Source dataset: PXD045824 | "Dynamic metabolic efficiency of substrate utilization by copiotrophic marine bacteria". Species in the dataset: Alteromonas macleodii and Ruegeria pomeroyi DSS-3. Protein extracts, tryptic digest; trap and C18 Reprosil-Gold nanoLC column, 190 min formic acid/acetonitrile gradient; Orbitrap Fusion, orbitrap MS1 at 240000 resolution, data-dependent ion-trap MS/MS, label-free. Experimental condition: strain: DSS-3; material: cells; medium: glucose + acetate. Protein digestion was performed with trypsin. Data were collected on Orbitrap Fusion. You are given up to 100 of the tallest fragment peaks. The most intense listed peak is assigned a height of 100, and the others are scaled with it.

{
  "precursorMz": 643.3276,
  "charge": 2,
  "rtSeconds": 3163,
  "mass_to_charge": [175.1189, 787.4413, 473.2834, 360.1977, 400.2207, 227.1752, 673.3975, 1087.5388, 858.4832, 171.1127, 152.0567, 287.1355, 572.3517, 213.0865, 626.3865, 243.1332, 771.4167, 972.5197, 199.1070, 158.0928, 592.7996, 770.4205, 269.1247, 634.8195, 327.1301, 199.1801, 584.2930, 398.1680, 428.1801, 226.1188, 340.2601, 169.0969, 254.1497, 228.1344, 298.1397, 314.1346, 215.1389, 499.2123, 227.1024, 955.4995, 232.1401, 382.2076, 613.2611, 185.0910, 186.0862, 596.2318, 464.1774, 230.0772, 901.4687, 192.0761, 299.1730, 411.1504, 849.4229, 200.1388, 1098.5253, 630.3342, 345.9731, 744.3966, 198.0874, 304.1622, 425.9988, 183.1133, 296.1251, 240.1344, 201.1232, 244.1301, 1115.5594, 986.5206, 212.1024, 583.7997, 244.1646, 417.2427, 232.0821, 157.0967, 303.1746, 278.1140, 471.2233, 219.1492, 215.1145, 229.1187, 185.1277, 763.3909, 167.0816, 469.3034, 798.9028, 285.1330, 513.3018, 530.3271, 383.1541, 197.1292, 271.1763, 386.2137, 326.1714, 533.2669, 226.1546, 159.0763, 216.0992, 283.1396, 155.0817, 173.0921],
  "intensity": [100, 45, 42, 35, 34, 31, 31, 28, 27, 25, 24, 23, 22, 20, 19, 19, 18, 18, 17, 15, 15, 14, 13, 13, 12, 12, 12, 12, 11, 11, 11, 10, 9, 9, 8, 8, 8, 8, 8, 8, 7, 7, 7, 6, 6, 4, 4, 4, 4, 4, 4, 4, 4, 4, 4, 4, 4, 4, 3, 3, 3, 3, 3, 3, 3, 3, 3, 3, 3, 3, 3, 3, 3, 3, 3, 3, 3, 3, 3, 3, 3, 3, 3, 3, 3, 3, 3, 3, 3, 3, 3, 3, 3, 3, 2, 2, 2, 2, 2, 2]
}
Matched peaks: 175.1189 y1+, 232.1401 y2+, 303.1746 y3+, 360.1977 y4+, 473.2834 y5+, 572.3517 y6+, 673.3975 y7+, 787.4413 y8+, 858.4832 y9+, 972.5197 y10+, 1087.5388 y11+, 592.7996 y12++, 199.1070 b2+, 314.1346 b3+, 428.1801 b4+, 499.2123 b5+, 613.2611 b6+, 158.0928 y1-NH3+, 215.1145 y2-NH3+, 770.4205 y8-NH3+, 955.4995 y10-NH3+, 583.7997 y12-H2O++, 584.2930 y12-NH3++, 296.1251 b3-H2O+, 411.1504 b4-NH3+, 596.2318 b6-NH3+, 171.1127 a2+, 634.8195 precursor-NH3++, 183.1133 int TV-H2O, 185.0910 int PD-CO, 186.0862 int NA, 198.0874 int NT-H2O, 201.1232 int TV, 213.0865 int PD, 216.0992 int NT, 230.0772 int DN, 269.1247 int ANT-H2O, 287.1355 int ANT, 299.1730 int LGAG, 327.1301 int PDN, 398.1680 int PDNA
Leading candidate: TPDNANTVLGAGR (secure)
Modified residues: none; Calculated mass: 1284.6422 Da; Precursor error: -1.2 ppm; Explained intensity: 64%; Bonds covered: 12 of 12; Neutral mass: 1284.641 Da; Order taken from the database: none